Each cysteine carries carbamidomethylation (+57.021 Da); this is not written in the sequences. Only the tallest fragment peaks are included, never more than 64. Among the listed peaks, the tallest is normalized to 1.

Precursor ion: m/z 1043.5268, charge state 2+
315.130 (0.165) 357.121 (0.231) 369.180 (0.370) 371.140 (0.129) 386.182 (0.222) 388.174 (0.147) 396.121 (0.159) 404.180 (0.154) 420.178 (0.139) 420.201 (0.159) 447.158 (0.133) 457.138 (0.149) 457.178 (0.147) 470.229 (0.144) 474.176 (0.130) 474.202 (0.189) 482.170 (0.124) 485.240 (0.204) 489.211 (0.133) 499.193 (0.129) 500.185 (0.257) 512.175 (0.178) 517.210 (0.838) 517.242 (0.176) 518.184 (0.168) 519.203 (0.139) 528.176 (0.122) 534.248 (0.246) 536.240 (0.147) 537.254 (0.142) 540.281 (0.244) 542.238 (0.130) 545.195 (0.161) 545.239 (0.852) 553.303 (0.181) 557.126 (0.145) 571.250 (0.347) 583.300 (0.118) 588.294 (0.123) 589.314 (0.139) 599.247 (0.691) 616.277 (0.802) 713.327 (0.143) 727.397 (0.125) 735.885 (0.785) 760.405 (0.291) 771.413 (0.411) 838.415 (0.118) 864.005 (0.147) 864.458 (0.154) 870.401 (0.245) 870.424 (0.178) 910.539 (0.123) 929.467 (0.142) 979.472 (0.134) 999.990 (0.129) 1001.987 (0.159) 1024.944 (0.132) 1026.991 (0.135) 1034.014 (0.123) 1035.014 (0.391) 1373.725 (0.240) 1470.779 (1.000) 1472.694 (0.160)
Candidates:
  VEMNAAPGVDLTQLLNNMR (85%)
  anything else (15%)
Elemental formula: C87H148N26O29S2
Calculated monoisotopic mass: 2085.0347 Da
Matched intensity: 52%
Backbone bonds with an ion: 8 of 18
Neutral mass: 2085.039 Da
Stretches of unproven order: V1-E2, M3-N4, G8-Q13, N17-R19
Peak assignments:
m/z 369.180: int(PGVD)
m/z 420.201: y3
m/z 457.178: b4-17
m/z 474.202: b4
m/z 517.210: y4-17
m/z 517.242: a5
m/z 534.248: y4
m/z 545.239: b5
m/z 599.247: b6-17
m/z 616.277: b6
m/z 713.327: b7
m/z 735.885: y13^2+
m/z 760.405: y6
m/z 771.413: y14^2+
m/z 929.467: y17^2+
m/z 1035.014: prec-17^2+
m/z 1373.725: y12
m/z 1470.779: y13

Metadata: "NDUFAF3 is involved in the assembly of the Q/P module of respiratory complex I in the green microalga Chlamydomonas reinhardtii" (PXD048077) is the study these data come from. The sample material stems from Chlamydomonas reinhardtii. Sample conditions: material: purified mitochondria; extract: immunoprecipitation eluate. Digested with trypsin. The spectra were recorded on Q Exactive.